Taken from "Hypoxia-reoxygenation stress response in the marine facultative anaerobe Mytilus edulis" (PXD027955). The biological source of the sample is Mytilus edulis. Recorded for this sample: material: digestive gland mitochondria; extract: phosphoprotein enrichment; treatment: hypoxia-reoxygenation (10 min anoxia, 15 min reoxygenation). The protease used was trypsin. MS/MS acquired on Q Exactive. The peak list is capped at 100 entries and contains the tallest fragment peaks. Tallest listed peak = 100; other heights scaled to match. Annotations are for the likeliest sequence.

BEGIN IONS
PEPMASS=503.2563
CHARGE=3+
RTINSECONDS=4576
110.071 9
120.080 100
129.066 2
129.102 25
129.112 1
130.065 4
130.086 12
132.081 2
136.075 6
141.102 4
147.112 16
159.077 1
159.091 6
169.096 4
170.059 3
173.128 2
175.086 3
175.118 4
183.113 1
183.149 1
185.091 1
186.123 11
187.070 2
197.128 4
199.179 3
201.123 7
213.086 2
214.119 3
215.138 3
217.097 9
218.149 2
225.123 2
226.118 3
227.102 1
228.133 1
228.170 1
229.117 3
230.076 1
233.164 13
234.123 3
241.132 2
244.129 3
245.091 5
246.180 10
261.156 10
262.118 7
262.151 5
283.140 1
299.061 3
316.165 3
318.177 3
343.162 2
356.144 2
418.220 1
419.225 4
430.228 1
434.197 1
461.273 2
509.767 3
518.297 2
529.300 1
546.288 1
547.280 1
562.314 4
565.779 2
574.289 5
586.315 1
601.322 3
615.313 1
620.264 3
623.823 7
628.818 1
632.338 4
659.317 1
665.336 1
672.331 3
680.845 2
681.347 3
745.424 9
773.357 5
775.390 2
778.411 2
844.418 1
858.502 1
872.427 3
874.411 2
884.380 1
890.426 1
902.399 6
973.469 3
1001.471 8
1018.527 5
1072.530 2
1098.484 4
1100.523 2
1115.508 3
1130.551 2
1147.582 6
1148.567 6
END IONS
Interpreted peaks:
| m/z | ion |
|---|---|
| 147.11 | y1 |
| 246.18 | y2 |
| 601.32 | y5 |
| 1018.53 | y8 |
| 509.77 | y8++ |
| 574.29 | y9++ |
| 623.82 | y10++ |
| 680.85 | y11++ |
| 262.12 | b2 |
| 129.10 | y1-H2O |
| 130.09 | y1-NH3 |
| 228.17 | y2-H2O |
| 1130.55 | y9-NH3 |
| 565.78 | y9-NH3++ |
| 615.31 | y10-NH3++ |
| 245.09 | b2-NH3 |
| 234.12 | a2 |
| 186.12 | internal NV-CO |
| 201.12 | internal VE-CO |
| 214.12 | internal NV |
| 227.10 | internal PE |
| 229.12 | internal VE |
| 343.16 | internal NVE |
| 356.14 | internal PEE |
| 418.22 | internal NFR |
| 120.08 | imm F |
| 129.11 | imm R |
| 681.35 | y11++ iso1 |
Suggested sequence: FNVENFRPEEVK 99%
Theoretical neutral mass: 1506.7467 Da; Error: +0.3 ppm; Share of listed intensity explained: 51%; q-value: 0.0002; Measured neutral mass: 1506.747 Da; Residues whose order the peaks leave open: N5-R7, P8-E10